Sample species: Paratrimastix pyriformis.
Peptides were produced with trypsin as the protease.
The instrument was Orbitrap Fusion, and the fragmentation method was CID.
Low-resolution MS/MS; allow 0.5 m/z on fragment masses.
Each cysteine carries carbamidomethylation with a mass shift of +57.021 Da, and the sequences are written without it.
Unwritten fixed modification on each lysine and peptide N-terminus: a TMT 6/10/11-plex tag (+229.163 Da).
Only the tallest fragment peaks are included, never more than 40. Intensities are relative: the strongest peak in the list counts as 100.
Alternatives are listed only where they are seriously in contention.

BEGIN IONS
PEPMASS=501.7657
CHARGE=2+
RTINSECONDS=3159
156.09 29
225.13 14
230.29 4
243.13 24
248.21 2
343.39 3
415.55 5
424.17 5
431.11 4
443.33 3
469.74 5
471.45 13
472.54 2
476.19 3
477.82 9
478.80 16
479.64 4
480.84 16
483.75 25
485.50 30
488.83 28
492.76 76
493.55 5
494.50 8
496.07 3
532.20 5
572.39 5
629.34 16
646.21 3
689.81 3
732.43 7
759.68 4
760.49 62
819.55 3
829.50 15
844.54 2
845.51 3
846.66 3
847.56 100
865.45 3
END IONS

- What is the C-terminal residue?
  Histidine, i.e. H.

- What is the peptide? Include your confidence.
  LQTGMSH [almost certain]

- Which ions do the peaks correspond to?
  y1: 156.09
y2-18: 225.13
y2: 243.13
b1: 343.39
y4: 431.11
a2: 443.33
b2: 471.45
b2 M+1: 472.54
precursor-18^2: 492.76
y5: 532.20
b3: 572.39
b4: 629.34
a5: 732.43
b5: 760.49
a6: 819.55
b6-18: 829.50
b6: 847.56